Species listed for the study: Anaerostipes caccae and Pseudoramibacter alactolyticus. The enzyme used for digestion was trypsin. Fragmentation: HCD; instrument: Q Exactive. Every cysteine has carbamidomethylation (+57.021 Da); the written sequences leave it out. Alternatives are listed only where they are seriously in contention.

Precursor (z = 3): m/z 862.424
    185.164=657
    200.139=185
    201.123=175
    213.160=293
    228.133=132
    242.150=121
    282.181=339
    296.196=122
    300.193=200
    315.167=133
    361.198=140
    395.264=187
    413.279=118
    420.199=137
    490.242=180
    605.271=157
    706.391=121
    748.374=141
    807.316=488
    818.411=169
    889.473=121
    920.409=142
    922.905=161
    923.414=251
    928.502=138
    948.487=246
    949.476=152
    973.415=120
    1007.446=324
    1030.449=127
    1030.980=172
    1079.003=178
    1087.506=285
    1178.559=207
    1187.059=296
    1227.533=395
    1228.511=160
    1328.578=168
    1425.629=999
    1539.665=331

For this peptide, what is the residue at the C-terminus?
The residue is arginine (R).

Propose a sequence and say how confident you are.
{"VLSILNTPAHNPTGYSISDDEWR": "confident, 99%"}

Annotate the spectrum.
a2 = 185.164 | LN-CO internal = 200.139 | LS internal = 201.123 | b2 = 213.160 | LN internal = 228.133 | b3-H2O = 282.181 | b3 = 300.193 | y2 = 361.198 | b4-H2O = 395.264 | b4 = 413.279 | PAHN internal = 420.199 | y3 = 490.242 | y4 = 605.271 | y6 = 807.316 | y7 = 920.409 | y16++ = 922.905 | y16++ iso1 = 923.414 | y8 = 1007.446 | y18++ = 1030.449 | y21-NH3++ = 1178.559 | y21++ = 1187.059 | y10 = 1227.533 | y11 = 1328.578 | y12 = 1425.629 | y13 = 1539.665

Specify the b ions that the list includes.
b2, b3 and b4.

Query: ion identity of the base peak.
mz=1425.629; ion=y12; description=the last 12 residues (PTGYSISDDEWR), charge 1+